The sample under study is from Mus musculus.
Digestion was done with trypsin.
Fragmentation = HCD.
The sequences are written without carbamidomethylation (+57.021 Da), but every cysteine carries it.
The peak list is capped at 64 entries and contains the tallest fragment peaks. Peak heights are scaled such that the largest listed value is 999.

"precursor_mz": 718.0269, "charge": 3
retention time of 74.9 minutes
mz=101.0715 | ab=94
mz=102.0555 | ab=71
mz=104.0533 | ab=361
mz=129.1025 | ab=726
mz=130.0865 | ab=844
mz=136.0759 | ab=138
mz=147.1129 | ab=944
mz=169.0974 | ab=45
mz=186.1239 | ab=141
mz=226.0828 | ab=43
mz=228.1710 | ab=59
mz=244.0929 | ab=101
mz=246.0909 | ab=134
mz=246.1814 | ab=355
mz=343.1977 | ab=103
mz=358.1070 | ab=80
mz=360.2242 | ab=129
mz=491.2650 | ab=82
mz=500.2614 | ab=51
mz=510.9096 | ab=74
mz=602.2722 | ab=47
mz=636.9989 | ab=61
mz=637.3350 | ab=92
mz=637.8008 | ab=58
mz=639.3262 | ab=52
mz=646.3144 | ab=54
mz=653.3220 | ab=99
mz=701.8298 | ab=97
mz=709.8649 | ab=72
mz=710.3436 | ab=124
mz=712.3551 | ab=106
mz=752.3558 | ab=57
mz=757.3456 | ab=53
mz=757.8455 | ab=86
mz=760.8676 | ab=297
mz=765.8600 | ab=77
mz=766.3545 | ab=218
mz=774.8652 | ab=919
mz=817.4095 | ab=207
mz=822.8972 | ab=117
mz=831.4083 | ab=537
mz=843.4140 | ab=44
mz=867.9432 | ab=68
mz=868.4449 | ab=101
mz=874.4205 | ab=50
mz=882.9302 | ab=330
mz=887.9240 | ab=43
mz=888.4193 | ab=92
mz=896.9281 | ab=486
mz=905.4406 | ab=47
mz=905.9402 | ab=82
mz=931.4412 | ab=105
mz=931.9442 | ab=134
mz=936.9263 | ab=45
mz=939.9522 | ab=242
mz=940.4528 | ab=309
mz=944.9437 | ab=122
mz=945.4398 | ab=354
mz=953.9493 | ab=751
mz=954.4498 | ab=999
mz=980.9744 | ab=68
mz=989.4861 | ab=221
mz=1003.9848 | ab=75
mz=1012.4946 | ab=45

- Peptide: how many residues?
  The peptide has 17 residues.

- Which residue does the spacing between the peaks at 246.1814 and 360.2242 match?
  The gap equals 114.0428 and corresponds to asparagine (N), which has a residue mass of 114.0429.

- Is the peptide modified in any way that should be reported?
  Negative.

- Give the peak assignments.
  101.0715 -> a1; 102.0555 -> imm. E; 104.0533 -> imm. M; 129.1025 -> y1-H2O; 130.0865 -> y1-NH3; 136.0759 -> imm. Y; 147.1129 -> y1; 226.0828 -> b2-H2O; 228.1710 -> y2-H2O; 244.0929 -> b2; 246.0909 -> MN internal; 246.1814 -> y2; 343.1977 -> y3-NH3; 358.1070 -> b3-NH3; 360.2242 -> y3; 491.2650 -> y4; 500.2614 -> b8++; 602.2722 -> b5; 636.9989 -> y15+++; 637.3350 -> y15+++ iso1; 637.8008 -> b10-NH3++; 646.3144 -> b10++; 701.8298 -> b11-NH3++; 710.3436 -> b11++; 712.3551 -> p-NH3+++; 765.8600 -> b12-H2O++; 766.3545 -> b12-NH3++; 774.8652 -> b12++; 822.8972 -> b13-NH3++; 831.4083 -> b13++; 843.4140 -> b7; 887.9240 -> b14-H2O++; 888.4193 -> b14-NH3++; 896.9281 -> b14++; 944.9437 -> b15-H2O++; 945.4398 -> b15-NH3++; 953.9493 -> b15++; 954.4498 -> b15++ iso1; 1003.9848 -> y16-NH3++

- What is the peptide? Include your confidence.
  QDMARQLREYQELMNVK
P(correct): 0.99